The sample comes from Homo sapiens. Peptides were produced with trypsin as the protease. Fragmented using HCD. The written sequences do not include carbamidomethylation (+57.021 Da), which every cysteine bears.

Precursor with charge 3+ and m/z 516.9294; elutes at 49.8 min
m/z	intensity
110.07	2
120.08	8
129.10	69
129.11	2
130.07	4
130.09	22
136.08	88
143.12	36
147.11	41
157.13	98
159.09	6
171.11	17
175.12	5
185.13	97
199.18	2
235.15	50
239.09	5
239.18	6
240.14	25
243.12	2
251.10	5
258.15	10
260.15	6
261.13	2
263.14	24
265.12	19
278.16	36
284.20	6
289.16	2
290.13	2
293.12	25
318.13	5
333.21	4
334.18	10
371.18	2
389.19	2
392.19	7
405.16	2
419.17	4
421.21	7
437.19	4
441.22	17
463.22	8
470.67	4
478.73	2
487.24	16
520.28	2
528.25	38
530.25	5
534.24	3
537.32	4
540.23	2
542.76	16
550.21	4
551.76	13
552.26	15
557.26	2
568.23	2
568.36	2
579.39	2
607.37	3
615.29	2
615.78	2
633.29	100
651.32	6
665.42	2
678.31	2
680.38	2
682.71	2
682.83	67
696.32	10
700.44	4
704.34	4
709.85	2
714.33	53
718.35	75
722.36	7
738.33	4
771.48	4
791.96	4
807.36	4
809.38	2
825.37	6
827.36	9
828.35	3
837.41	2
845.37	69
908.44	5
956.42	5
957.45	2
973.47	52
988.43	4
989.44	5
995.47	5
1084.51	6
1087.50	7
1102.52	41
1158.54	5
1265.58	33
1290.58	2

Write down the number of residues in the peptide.
12 residues.

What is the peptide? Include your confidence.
{"IAVYEKMWSYMK": "very strong, 99%"}

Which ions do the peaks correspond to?
y1 147.11
y2 278.16
y3 441.22
y4 528.25
y5 714.33
y6 845.37
y7 973.47
y7^2 487.24
y8 1102.52
y8^2 551.76
y9 1265.58
y9^2 633.29
y10^2 682.83
y11^2 718.35
b2 185.13
b3 284.20
y1-H2O 129.10
y1-NH3 130.09
y2-H2O 260.15
y2-NH3 261.13
y5-H2O 696.32
y6-H2O 827.36
y6-NH3 828.35
y7-NH3^2 478.73
y8-H2O 1084.51
y8-H2O^2 542.76
a2 157.13
int AV-CO 143.12
int AV 171.11
int VY-CO 235.15
int EK-H2O 240.14
int SY 251.10
int EK 258.15
int VY 263.14
int YE-CO 265.12
int MW-CO 290.13
int YE 293.12
int MW 318.13
int AVY 334.18
int EKM-H2O 371.18
int EKM 389.19
int VYE 392.19
int MWS 405.16
int WSY-H2O 419.17
int YEK 421.21
int WSY 437.19
int AVYE 463.22
int VYEK 520.28
int MWSY 568.23
imm. Y 136.08
imm. W 159.09
y8^2 iso1 552.26

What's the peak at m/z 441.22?
mz=441.22; ion=y3; description=the last 3 residues (YMK), charge 1+